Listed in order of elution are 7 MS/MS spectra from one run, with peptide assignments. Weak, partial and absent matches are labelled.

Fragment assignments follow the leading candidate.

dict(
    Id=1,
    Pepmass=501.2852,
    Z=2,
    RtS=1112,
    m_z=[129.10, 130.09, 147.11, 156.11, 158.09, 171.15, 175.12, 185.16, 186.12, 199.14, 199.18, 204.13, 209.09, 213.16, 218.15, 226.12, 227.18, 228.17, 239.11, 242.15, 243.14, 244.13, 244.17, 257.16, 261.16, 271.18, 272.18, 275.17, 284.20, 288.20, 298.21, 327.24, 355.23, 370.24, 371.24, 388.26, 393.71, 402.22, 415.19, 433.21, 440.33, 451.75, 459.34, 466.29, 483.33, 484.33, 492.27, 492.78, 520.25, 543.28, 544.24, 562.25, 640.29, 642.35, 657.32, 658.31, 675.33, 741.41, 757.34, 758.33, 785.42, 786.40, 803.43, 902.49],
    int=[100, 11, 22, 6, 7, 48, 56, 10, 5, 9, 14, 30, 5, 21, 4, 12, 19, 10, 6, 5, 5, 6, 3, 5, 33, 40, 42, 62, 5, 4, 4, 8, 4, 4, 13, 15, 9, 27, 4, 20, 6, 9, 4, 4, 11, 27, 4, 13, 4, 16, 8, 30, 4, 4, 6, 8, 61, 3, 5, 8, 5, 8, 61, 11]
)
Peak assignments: 129.10 [y1-H2O] | 130.09 [y1-NH3] | 147.11 [y1] | 171.15 [a2] | 199.14 [b2] | 228.17 [internal VK] | 244.13 [y2-NH3] | 261.16 [y2] | 327.24 [b3] | 393.71 [y7-NH3 2+] | 402.22 [y7 2+] | 415.19 [internal LEGD] | 433.21 [y4] | 440.33 [b4] | 451.75 [y8 2+] | 492.27 [parent-H2O 2+] | 492.78 [parent-NH3 2+] | 544.24 [y5-H2O] | 562.25 [y5] | 657.32 [y6-H2O] | 658.31 [y6-NH3] | 675.33 [y6] | 741.41 [b7] | 785.42 [y7-H2O] | 786.40 [y7-NH3] | 803.43 [y7] | 902.49 [y8]
Assignment: VVKLEGDNK - 0.99
Matched intensity: 52% | Taxon: Mus musculus

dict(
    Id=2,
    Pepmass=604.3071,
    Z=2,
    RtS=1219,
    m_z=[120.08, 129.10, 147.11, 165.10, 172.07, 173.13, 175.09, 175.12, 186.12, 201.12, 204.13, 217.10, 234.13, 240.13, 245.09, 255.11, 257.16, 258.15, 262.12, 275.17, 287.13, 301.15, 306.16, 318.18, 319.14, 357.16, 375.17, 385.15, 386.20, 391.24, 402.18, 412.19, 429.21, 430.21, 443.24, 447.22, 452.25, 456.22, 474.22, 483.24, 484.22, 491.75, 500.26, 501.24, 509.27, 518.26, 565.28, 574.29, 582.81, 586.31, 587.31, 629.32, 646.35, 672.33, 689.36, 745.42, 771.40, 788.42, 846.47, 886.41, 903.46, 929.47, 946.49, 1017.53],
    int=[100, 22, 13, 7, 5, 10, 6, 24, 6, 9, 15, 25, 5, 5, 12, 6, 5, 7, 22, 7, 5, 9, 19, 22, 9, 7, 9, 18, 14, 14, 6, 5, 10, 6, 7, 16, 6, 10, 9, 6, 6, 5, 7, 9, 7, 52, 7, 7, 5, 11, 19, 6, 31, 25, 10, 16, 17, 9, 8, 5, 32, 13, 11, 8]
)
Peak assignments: 120.08 [F immonium] | 129.10 [y1-H2O] | 147.11 [y1] | 172.07 [internal NG] | 173.13 [internal TV-CO] | 186.12 [y2-H2O] | 201.12 [internal TV] | 204.13 [y2] | 234.13 [a2] | 240.13 [internal GTV-H2O] | 245.09 [b2-NH3] | 258.15 [internal GTV] | 262.12 [b2] | 318.18 [y3] | 319.14 [b3] | 386.20 [y7-NH3 2+] | 402.18 [b4-H2O] | 429.21 [y4-H2O] | 447.22 [y4] | 518.26 [y5] | 689.36 [y6] | 771.40 [y7-NH3] | 788.42 [y7] | 929.47 [y9-NH3] | 946.49 [y9]
Assignment: FNGTVK[+43.0058]AENGK - 0.85
Matched intensity: 50%

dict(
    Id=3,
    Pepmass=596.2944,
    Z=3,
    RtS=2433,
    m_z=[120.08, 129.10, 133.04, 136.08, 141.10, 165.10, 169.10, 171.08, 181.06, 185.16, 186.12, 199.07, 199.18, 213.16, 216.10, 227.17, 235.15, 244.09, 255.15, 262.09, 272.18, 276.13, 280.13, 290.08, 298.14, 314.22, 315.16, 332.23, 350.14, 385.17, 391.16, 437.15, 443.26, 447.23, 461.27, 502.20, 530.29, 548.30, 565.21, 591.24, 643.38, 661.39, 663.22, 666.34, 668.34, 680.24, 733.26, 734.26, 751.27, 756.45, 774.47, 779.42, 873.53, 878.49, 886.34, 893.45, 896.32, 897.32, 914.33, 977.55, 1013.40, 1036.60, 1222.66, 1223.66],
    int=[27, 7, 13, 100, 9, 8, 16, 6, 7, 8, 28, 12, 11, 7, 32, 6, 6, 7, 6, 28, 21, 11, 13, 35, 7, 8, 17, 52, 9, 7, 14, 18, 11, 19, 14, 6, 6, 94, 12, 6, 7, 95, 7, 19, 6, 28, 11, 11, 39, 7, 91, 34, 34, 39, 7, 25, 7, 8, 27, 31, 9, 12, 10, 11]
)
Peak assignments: 120.08 [F immonium] | 129.10 [y1-H2O] | 133.04 [a1] | 136.08 [Y immonium] | 185.16 [internal VL-CO] | 199.18 [internal LL-CO] | 213.16 [internal VL] | 227.17 [internal LL] | 262.09 [a2] | 276.13 [internal FQ] | 290.08 [b2] | 332.23 [y2] | 350.14 [internal DAY] | 391.16 [internal FQD] | 437.15 [b3] | 443.26 [y3-H2O] | 461.27 [y3] | 530.29 [y4-H2O] | 548.30 [y4] | 565.21 [b4] | 643.38 [y5-H2O] | 661.39 [y5] | 663.22 [b5-NH3] | 680.24 [b5] | 733.26 [b6-H2O] | 734.26 [b6-NH3] | 751.27 [b6] | 756.45 [y6-H2O] | 774.47 [y6] | 873.53 [y7] | 886.34 [a7] | 896.32 [b7-H2O] | 897.32 [b7-NH3] | 914.33 [b7] | 1013.40 [b8] | 1036.60 [y8] | 1222.66 [y10] | 1223.66 [y10 iso1]
Assignment: C[+57.0215]EFQDAYVLLSEK[+57.0215]K - 0.60; or C[+57.0215]EFQDAYVLLSEKK[+57.0215] - 0.15
Positional isomers that this scan does not fully resolve.

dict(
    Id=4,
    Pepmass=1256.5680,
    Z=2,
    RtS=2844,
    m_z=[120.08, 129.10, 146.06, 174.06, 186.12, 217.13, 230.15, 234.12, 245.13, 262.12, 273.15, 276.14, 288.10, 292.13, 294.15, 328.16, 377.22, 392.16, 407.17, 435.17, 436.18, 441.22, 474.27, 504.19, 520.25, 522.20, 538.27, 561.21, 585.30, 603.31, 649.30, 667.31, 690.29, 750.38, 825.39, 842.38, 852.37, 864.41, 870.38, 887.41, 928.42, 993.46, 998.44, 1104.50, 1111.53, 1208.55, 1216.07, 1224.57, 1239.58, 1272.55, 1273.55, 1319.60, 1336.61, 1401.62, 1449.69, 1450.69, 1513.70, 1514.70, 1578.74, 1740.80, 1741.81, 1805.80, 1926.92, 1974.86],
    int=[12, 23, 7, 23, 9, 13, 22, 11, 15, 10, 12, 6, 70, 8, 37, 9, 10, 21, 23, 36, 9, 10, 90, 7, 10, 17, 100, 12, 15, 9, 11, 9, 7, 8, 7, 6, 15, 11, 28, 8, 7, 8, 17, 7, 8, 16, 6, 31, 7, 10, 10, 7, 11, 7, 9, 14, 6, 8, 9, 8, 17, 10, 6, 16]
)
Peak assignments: 120.08 [F immonium] | 129.10 [y1-H2O] | 230.15 [y2-CH4SO] | 276.14 [y2-H2O] | 292.13 [internal FSG] | 294.15 [y2] | 377.22 [y3-CH4SO] | 392.16 [internal PFM[+15.9949]] | 441.22 [y3] | 474.27 [y4-CH4SO] | 520.25 [internal GK[+43.0058]YQ] | 538.27 [y4] | 603.31 [y5-CH4SO] | 649.30 [y5-H2O] | 667.31 [y5] | 690.29 [b6-H2O] | 750.38 [y6-CH4SO] | 928.42 [y7] | 993.46 [y8-CH4SO] | 1224.57 [parent-CH4SO 2+] | 1272.55 [y10] | 1273.55 [y10 iso1] | 1336.61 [y11-CH4SO] | 1449.69 [y12-CH4SO] | 1450.69 [y12-CH4SO iso1] | 1513.70 [y12] | 1514.70 [y12 iso1] | 1974.86 [b16]
Assignment: MNFSGK[+43.0058]YQLQSQENFEPFM[+15.9949]K - 0.30; or [+43.0058]-MNFSGKYQLQSQENFEPFM[+15.9949]K - 0.10
Positional isomers that this scan does not fully resolve.

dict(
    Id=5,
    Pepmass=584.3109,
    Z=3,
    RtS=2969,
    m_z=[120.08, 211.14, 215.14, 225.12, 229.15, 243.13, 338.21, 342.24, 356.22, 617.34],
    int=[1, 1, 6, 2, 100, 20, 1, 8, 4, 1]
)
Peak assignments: nothing assigned
Assignment: no reliable match

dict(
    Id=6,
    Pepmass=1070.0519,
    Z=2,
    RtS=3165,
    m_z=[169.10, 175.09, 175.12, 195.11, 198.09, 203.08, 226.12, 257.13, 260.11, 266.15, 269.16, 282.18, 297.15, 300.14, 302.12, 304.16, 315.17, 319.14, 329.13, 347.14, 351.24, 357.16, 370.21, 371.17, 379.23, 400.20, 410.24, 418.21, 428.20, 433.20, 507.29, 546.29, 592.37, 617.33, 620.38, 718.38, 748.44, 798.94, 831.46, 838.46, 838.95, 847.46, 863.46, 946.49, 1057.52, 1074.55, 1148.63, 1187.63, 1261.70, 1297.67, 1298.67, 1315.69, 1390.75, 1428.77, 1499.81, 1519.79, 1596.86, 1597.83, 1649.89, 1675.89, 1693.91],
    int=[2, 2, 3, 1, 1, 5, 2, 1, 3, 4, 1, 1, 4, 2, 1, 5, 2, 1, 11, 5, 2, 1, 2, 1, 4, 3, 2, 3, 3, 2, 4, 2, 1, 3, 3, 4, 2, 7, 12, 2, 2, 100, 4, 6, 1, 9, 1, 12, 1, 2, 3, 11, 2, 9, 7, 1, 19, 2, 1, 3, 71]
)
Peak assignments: 169.10 [internal PA] | 175.09 [a2] | 175.12 [y1] | 195.11 [internal PP] | 203.08 [b2] | 260.11 [b3] | 266.15 [internal PPA] | 282.18 [internal PAL] | 304.16 [y2] | 315.17 [internal AGSV] | 319.14 [a4] | 329.13 [b4-H2O] | 347.14 [b4] | 370.21 [internal QLQ] | 379.23 [internal PPAL] | 410.24 [internal PALQ] | 428.20 [b5-H2O] | 433.20 [y3] | 507.29 [internal PPALQ] | 546.29 [y4] | 617.33 [y5] | 620.38 [internal PPALQL] | 718.38 [y6] | 798.94 [y14 2+] | 831.46 [y7] | 838.46 [y15-H2O 2+] | 838.95 [y15-NH3 2+] | 847.46 [y15 2+] | 946.49 [y8] | 1057.52 [y9-NH3] | 1074.55 [y9] | 1187.63 [y10] | 1297.67 [y11-H2O] | 1298.67 [y11-NH3] | 1315.69 [y11] | 1428.77 [y12] | 1499.81 [y13] | 1596.86 [y14] | 1675.89 [y15-H2O] | 1693.91 [y15]
Assignment: MAGSVPPALQLQDLTALEER - 0.90
Matched intensity: 90% | Taxon: Mus musculus

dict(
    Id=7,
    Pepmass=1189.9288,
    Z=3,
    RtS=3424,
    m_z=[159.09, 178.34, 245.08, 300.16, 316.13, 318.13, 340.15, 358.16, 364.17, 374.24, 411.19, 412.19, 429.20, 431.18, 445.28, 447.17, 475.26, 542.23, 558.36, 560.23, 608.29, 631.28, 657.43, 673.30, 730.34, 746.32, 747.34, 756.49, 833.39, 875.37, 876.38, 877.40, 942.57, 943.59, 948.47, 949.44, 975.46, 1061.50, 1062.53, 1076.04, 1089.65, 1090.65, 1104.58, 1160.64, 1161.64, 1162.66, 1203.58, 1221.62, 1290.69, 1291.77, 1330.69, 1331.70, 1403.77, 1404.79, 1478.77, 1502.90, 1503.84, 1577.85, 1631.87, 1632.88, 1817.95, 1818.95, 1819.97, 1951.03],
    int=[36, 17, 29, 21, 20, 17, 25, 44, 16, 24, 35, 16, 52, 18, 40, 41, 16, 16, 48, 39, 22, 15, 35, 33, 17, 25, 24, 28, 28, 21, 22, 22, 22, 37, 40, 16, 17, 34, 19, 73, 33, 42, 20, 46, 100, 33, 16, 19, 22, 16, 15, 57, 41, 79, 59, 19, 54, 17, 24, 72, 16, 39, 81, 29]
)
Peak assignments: 159.09 [W immonium] | 475.26 [y4] | 833.39 [y8] | 1061.50 [y10] | 1203.58 [b13-NH3] | 1330.69 [y13] | 1331.70 [y13 iso1] | 1818.95 [y18]
Assignment: GATWVALHNGGGVGWGEVINGGFGLVLDGTAEAEQK isolated at M+1 - 0.25; or GATWVALHN[+0.9840]GGGVGWGEVINGGFGLVLDGTAEAEQK - 0.10
Deamidation and a 13C precursor both add about 1 Da.

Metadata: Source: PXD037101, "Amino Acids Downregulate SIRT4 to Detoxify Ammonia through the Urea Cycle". The sample was sourced from Mus musculus. Sample details: material: liver; extract: carbamyl-lysine peptide immunoenrichment. Proteins were subjected to digestion with trypsin. MS/MS on Orbitrap Fusion Lumos, fragmentation by HCD.